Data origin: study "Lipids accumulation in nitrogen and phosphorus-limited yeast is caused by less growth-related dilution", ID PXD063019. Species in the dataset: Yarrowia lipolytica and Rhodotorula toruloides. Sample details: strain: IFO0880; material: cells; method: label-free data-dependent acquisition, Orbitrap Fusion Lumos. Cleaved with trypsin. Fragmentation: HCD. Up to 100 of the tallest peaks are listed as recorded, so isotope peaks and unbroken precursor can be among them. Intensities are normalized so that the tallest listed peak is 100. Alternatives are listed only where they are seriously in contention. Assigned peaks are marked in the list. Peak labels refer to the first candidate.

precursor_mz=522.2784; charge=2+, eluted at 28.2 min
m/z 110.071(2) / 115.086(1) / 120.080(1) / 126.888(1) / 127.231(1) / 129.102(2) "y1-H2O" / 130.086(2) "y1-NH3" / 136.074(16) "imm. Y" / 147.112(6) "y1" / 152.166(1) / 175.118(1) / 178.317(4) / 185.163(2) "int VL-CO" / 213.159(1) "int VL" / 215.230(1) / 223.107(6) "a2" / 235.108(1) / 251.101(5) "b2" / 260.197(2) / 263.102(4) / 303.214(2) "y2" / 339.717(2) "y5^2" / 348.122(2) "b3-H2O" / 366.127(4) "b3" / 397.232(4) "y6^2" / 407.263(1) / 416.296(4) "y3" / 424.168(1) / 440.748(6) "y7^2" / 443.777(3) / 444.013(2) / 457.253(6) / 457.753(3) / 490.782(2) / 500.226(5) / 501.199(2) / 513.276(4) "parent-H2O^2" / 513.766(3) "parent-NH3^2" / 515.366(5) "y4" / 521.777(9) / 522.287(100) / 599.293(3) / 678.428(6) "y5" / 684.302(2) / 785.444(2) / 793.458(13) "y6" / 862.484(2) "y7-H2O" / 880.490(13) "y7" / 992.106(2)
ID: YSDYVLRK, probability 0.99
Modified residues: none; Formula: C48H74N12O14; Calculated mass: 1042.5447 Da; Precursor error: -2.4 ppm; Matched intensity: 41%; Backbone bonds with an ion: 7 of 7